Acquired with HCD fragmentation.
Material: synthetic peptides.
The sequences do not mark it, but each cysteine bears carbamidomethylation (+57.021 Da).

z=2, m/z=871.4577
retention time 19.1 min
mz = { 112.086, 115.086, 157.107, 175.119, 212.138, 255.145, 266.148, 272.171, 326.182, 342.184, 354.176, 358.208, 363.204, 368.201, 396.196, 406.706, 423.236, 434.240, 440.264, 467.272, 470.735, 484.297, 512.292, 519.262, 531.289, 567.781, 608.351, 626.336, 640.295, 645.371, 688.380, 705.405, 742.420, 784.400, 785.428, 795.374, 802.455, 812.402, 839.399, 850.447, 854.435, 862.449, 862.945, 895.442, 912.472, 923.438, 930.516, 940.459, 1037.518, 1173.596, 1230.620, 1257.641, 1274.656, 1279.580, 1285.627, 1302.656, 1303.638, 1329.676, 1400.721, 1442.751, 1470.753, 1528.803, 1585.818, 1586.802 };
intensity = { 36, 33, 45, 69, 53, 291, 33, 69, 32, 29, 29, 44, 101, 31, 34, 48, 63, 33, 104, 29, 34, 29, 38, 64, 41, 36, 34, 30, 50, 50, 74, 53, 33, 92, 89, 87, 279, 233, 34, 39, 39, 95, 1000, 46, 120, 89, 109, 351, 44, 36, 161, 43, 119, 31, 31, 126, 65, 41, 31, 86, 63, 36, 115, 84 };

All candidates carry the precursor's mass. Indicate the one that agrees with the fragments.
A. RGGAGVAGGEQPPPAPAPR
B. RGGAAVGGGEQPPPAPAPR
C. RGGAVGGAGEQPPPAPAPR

The answer is RGGAAVGGGEQPPPAPAPR, option B. b and y ions that find a matching peak: 23 for A, 26 for B and 22 for C.

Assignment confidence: very high, 99%
Fragment assignments:
112.086,R-17 immonium
157.107,y1-18
175.119,y1
255.145,y2-17
266.148,int. PPA
272.171,y2
326.182,y3-17
342.184,b4
363.204,int. PPPA
396.196,b5-17
406.706,b10^2
423.236,y4-17
434.240,int. PPAPA
440.264,y4
470.735,b11^2
484.297,a6
512.292,b6
519.262,b12^2
531.289,int. PPPAPA
567.781,b13^2
608.351,y6
626.336,b8
688.380,y7-17
705.405,y7
784.400,b18^2
785.428,y8-17
795.374,b10-17
802.455,y8
812.402,b10
862.449,p-18^2
862.945,p-17^2
923.438,b11-17
930.516,y9
940.459,b11
1037.518,b12
1173.596,y12
1230.620,y13
1274.656,a15
1285.627,b15-17
1302.656,b15
1329.676,y14
1400.721,y15
1442.751,a17
1470.753,b17
1528.803,y17
1585.818,y18